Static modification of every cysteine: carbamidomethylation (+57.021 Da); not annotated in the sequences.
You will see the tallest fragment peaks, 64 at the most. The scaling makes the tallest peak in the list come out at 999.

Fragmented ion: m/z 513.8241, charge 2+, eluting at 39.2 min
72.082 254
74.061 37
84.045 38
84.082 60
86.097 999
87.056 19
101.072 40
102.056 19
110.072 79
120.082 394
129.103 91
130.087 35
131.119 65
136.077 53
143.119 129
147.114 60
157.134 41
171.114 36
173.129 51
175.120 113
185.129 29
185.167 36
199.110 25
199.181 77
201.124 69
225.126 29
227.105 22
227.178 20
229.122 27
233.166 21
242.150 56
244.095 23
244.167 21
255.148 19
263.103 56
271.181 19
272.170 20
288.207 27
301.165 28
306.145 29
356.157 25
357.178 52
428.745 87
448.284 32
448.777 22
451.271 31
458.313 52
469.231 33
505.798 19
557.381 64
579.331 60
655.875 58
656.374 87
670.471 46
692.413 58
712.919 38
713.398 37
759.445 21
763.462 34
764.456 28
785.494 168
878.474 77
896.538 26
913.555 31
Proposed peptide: IQDIVGILR [0.99]
Mods: none; Formula: C46H83N13O13; Precursor mass error: +10.0 ppm; Share of listed intensity explained: 53%; Bonds covered: 7 of 8; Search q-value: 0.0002; Protein: 28S rRNA (cytosine(4447)-C(5))-methyltransferase (NOP2, P46087); Protein positions: 243-251; Organism: Homo sapiens; Stretches of unproven order: G6-I7
Ion assignments:
72.08 → V immonium
84.05 → Q-17 immonium
86.10 → L/I immonium
101.07 → Q immonium
143.12 → internal GI-28
171.11 → internal GI
175.12 → y1
199.18 → internal IL-28
201.12 → internal DI-28
225.13 → b2-17
227.18 → internal IL
229.12 → internal DI
242.15 → b2
244.10 → internal QD
271.18 → y2-17
288.21 → y2
357.18 → b3
458.31 → y4
557.38 → y5
670.47 → y6
785.49 → y7
913.56 → y8

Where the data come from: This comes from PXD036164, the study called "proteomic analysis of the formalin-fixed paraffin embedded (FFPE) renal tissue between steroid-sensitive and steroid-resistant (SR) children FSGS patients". Species of origin: Homo sapiens. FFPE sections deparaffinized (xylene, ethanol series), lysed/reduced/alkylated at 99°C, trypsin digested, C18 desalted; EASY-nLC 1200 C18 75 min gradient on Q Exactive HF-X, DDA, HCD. The sample: material: kidney biopsy, formalin-fixed paraffin-embedded; clinical group: focal segmental glomerulosclerosis (children). Proteolysis was carried out with trypsin. The experiment used HCD for fragmentation.